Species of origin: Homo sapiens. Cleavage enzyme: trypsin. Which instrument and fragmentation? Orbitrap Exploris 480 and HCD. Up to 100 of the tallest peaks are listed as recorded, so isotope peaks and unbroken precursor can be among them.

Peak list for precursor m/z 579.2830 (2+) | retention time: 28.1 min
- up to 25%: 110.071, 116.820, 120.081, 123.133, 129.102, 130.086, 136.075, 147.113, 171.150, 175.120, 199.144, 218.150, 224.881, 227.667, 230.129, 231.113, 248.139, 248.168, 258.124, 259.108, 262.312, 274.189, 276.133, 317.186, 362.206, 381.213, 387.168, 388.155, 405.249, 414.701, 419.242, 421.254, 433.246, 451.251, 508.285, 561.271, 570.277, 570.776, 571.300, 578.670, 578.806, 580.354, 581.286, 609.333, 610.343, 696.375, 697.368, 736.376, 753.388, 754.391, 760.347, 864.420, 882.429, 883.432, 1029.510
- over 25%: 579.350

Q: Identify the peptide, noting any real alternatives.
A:
- QFEGSTSFVR (confidence 99%)

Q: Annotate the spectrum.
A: Imm-F (120.081), y(1) (175.120), a(2) (248.139), b(2)-H2O (258.124), b(2)-NH3 (259.108), y(2) (274.189), b(2) (276.133), b(3)-H2O (387.168), b(3)-NH3 (388.155), y(3) (421.254), y(4) (508.285), p-H2O++ (570.277), p-H2O++ isotope (570.776), y(5) (609.333), y(6) (696.375), y(7)-NH3 (736.376), y(7) (753.388), y(7) isotope (754.391), y(8)-H2O (864.420), y(8) (882.429), y(8) isotope (883.432), y(9) (1029.510)

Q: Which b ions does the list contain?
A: b2.

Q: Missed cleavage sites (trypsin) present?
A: There are none.